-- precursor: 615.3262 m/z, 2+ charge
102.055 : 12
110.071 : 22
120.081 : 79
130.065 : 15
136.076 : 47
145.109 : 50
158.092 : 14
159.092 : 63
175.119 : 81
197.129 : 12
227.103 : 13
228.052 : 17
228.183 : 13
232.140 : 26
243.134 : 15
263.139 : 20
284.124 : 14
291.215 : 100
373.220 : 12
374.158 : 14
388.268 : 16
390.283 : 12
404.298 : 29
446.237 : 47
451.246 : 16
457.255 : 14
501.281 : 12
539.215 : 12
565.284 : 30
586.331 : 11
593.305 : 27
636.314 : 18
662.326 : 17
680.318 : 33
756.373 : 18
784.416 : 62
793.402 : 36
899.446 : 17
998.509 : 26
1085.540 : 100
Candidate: (+144.10)-SVDFYWLR
Confidence: 99%
Alternatives: none found
Modified residues: an iTRAQ 4-plex tag on the N-terminus; Calculated mass: 1228.6362 Da; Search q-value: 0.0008; Organism: Mus musculus; Observed mass: 1228.638 Da
Fragment annotation:
102.055 : 12 ?
110.071 : 22 ?
120.081 : 79 imm(F)
130.065 : 15 ?
136.076 : 47 imm(Y)
145.109 : 50 whole tag
158.092 : 14 y1-NH3
159.092 : 63 imm(W)
175.119 : 81 y1
197.129 : 12 ?
227.103 : 13 ?
228.052 : 17 ?
228.183 : 13 ?
232.140 : 26 b1
243.134 : 15 ?
263.139 : 20 ?
284.124 : 14 ?
291.215 : 100 ?
373.220 : 12 ?
374.158 : 14 ?
388.268 : 16 ?
390.283 : 12 ?
404.298 : 29 ?
446.237 : 47 b3
451.246 : 16 ?
457.255 : 14 y3-NH3
501.281 : 12 ?
539.215 : 12 ?
565.284 : 30 ?
586.331 : 11 ?
593.305 : 27 b4
636.314 : 18 ?
662.326 : 17 ?
680.318 : 33 ?
756.373 : 18 b5
784.416 : 62 y5
793.402 : 36 ?
899.446 : 17 y6
998.509 : 26 y7
1085.540 : 100 ?

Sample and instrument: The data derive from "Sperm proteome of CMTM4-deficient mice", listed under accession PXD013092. In terms of species, the sample is from Mus musculus. The sample: material: sperm; itraq mix: Cmtm4 knockout and wild type. Protease used: trypsin. What were the spectra measured on? Q Exactive.